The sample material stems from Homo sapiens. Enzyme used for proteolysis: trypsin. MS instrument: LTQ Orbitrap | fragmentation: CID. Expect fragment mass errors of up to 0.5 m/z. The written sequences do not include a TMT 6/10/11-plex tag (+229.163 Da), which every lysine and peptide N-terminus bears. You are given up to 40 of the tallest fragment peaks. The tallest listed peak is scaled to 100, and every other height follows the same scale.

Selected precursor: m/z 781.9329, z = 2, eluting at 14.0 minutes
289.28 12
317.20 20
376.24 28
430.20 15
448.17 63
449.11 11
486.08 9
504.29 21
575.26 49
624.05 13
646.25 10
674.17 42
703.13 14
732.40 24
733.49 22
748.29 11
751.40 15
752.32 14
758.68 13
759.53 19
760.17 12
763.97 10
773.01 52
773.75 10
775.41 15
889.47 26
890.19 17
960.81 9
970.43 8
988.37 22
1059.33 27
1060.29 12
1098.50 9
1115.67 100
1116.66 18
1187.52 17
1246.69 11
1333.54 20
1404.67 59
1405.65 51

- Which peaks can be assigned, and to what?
  y1 +K at 376.24, y2 +Q at 504.29, y3 +A at 575.26, y5 +TV at 775.41, y8 +PEN at 1115.67, y9 +M at 1246.69, y9 2+ at 624.05, b1 +S at 317.20, b2 +M at 448.17, b7 at 988.37, b8 +A at 1059.33, b9 +Q at 1187.52, y8-NH3 at 1098.50, b2-H2O at 430.20, b7-H2O at 970.43, a1 at 289.28, a4 at 646.25, b4 or y4 at 674.17, y6 or b6 at 889.47, p-H2O 2+ at 773.01, b2 iso1 at 449.11, b8 iso1 at 1060.29, y8 iso1 at 1116.66

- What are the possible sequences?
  {"SMPENTVAQK": "firm, 99%"}

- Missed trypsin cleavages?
  No.

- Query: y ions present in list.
  y1, y2, y3, y5, y8 and y9.

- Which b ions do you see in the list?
  b1, b2, b7, b8 and b9.

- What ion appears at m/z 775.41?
  At m/z 775.41: y5, corresponding to the last 5 residues (TVAQK), charge 1+.